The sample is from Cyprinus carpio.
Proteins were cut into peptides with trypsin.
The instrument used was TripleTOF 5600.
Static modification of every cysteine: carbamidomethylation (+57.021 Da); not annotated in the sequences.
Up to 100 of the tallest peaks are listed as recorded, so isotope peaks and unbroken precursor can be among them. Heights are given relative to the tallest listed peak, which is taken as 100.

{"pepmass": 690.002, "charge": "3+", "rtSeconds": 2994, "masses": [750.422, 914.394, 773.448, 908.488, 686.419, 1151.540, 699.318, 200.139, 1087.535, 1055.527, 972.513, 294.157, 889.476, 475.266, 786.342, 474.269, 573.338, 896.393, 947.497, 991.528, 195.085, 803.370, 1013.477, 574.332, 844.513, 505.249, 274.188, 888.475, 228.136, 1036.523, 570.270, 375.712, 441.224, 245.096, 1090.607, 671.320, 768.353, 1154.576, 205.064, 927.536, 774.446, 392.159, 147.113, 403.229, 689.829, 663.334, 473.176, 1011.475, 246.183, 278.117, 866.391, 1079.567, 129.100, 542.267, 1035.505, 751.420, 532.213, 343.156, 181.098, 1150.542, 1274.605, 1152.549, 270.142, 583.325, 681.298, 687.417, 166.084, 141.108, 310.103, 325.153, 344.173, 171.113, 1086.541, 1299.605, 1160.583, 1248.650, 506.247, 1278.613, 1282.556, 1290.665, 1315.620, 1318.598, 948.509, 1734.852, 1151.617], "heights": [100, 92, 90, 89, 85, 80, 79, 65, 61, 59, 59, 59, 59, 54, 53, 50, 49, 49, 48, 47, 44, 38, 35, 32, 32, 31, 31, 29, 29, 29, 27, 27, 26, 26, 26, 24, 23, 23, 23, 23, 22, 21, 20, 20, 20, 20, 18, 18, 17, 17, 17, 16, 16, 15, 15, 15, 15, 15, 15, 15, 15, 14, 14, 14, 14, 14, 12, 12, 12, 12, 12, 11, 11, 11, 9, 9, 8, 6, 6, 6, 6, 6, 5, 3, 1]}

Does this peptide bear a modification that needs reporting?
Yes. The peptide carries the following: oxidation on M10 and oxidation on M14.

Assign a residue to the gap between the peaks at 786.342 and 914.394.
Observed 128.052, residue mass 128.059, matched to glutamine (Q).

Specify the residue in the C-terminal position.
Lysine [K].

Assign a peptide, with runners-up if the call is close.
GHVFEESQVM[+15.9949]GTPM[+15.9949]FIVK - 99%

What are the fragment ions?
147.11: y1
195.09: b2
246.18: y2
294.16: b3
375.71: y6++
441.22: b4
505.25: int(PM[+15.9949]FI)
570.27: b5
681.30: b6-H2O
686.42: y6-CH4SO
687.42: y6-CH4SO 13C
699.32: b6
750.42: y6
751.42: y6 13C
786.34: b7
896.39: b8-H2O
908.49: y8
914.39: b8
991.53: y9-CH4SO
1013.48: b9
1055.53: y9
1154.58: y10
1318.60: b12

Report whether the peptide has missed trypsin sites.
Zero.

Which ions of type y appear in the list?
y1, y2, y6, y8, y9 and y10.

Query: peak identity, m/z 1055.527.
The signal at m/z 1055.527 corresponds to y9, namely the last 9 residues (MGTPMFIVK), charge 1+.

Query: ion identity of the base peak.
m/z 750.422, ion y6, the last 6 residues (PMFIVK), charge 1+.